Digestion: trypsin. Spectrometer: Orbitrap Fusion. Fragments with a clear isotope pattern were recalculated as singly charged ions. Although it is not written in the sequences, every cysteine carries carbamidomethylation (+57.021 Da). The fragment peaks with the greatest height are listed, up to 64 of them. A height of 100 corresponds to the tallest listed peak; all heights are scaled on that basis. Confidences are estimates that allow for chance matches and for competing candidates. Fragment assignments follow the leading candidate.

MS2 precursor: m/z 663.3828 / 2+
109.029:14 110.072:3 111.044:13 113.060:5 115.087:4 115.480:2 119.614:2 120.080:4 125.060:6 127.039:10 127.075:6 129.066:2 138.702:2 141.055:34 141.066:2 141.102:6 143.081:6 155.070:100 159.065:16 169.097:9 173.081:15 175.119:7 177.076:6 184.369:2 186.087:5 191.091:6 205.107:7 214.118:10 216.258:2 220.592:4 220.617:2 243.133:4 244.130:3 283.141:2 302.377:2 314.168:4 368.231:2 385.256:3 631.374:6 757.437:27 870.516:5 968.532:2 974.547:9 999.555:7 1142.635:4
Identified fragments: 115.087 [a2+], 120.080 [Imm-F], 143.081 [b2+], 175.119 [y1+], 214.118 [b3+], 368.231 [y3-NH3+], 385.256 [y3+], 757.437 [y6+], 870.516 [y7+], 999.555 [y8+]
Best match: AAALELPFQPLR
Match probability: 0.99
Other candidates: nothing close
Mods: none
Error: +0.5 ppm
Share of listed intensity explained: 19%
Bonds covered: 7 of 11
Observed mass: 1324.751 Da
Order taken from the database: P7-Q9, P10-L11